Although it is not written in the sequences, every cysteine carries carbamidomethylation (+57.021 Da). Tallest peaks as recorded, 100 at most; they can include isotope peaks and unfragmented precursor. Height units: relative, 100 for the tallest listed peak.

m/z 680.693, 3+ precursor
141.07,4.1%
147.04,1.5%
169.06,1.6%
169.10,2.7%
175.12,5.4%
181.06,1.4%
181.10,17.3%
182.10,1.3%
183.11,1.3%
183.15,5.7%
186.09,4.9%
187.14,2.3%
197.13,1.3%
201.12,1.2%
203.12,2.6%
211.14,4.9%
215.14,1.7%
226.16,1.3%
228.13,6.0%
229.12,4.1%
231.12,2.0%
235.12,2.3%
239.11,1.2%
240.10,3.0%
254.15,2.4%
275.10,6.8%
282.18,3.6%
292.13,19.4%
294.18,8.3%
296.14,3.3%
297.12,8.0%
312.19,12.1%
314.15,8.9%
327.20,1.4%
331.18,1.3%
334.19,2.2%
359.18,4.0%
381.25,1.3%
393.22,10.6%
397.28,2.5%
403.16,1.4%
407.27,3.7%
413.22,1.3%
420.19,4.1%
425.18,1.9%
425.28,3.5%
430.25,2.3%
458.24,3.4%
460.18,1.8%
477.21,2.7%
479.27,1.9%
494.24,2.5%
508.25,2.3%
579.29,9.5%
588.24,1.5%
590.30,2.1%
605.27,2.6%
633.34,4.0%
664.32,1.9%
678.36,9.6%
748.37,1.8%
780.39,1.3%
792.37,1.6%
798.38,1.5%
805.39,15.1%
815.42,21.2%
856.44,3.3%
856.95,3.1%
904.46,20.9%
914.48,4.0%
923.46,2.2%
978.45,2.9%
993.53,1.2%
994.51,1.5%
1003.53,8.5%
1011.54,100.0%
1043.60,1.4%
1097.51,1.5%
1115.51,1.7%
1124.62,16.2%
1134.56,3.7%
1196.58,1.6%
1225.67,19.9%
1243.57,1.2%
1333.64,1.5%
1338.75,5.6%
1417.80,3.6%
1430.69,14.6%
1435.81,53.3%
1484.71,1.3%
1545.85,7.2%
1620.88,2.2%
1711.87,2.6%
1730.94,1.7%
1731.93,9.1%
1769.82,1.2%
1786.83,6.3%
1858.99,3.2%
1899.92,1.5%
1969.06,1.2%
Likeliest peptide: YQQGQPLTLPVHVADAFR
P(correct): 0.99
Elemental formula: C93H142N26O26 | Explained intensity: 58% | Bond coverage: 13 of 17 | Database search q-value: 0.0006 | Precursor neutral mass: 2039.057 Da
Labelled peaks: y1 = 175.12, int. PL-CO = 183.15, int. QG = 186.09, int. LT-CO = 187.14, int. PV = 197.13, int. PL = 211.14, int. LT = 215.14, b2-NH3 = 275.10, b2 = 292.13, int. PLT-H2O = 294.18, int. PLT = 312.19, int. QQG = 314.15, int. PVH = 334.19, y3 = 393.22, b3-NH3 = 403.16, b3 = 420.19, int. PLTL = 425.28, b4-NH3 = 460.18, b4 = 477.21, y4 = 508.25, y5 = 579.29, b5-NH3 = 588.24, b5 = 605.27, y6 = 678.36, b7-NH3 = 798.38, y8 = 914.48, y9-H2O = 993.53, y9-NH3 = 994.51, y9 = 1011.54, y10 = 1124.62, y12 = 1338.75, y13-H2O = 1417.80, y13 = 1435.81, y14-H2O = 1545.85, y15 = 1620.88, y16-H2O = 1730.94, y16-NH3 = 1731.93, y17-H2O = 1858.99

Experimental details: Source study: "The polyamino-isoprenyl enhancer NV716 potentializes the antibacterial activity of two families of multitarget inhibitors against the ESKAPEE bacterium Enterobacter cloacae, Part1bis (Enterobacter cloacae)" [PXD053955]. Source species: Enterobacter cloacae. Recorded for this sample: strain: ATCC 23355; material: cell lysate; extract: streptavidin enrichment of click-labelled proteins. Digestion: trypsin. MS/MS acquired on Q Exactive Plus. Multiply charged fragments may be listed at their singly charged m/z, since the data were charge-deconvoluted.